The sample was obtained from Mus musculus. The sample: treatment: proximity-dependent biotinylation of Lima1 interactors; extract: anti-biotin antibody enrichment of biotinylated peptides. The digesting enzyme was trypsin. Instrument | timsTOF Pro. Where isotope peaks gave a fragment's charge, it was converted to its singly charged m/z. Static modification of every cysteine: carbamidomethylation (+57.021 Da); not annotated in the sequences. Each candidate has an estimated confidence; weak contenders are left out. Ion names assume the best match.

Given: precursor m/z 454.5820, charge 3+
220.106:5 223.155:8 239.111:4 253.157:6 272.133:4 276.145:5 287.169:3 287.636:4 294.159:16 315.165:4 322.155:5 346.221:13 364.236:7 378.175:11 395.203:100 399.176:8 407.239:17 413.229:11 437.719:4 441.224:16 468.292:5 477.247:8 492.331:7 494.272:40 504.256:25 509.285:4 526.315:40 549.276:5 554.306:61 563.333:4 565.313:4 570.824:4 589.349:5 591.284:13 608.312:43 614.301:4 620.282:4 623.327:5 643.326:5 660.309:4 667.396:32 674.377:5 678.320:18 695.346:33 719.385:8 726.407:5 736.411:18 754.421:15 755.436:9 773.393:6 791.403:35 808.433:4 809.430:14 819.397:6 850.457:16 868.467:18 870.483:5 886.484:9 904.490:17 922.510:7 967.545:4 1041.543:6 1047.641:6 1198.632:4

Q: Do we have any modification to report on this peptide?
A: Modifications to report: none.

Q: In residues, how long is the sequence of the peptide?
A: It has 12 residues.

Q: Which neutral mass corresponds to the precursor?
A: Result 1360.724 Da; calc: (m/z − 1.00728) × 3.

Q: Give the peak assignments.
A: internal ISN (315.165) | internal HLI (364.236) | y(3)-NH3 (378.175) | y(3) (395.203) | internal GVHL (407.239) | a(4) (413.229) | b(4) (441.224) | y(4)-NH3 (477.247) | y(4) (494.272) | a(5) (526.315) | b(5) (554.306) | y(5)-NH3 (591.284) | y(5) (608.312) | b(6) (667.396) | y(6)-NH3 (678.320) | y(6) (695.346) | b(7)-H2O (736.411) | b(7) (754.421) | y(7)-NH3 (791.403) | y(7) (808.433) | b(8)-H2O (850.457) | b(8) (868.467) | y(8)-NH3 (904.490) | b(9) (967.545) | y(9)-NH3 (1041.543)

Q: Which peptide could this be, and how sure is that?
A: {"FGVHLISNVYGR": 0.99}

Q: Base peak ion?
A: The ion observed at m/z 395.203 is y(3). It represents the last 3 residues (YGR), charge 1+.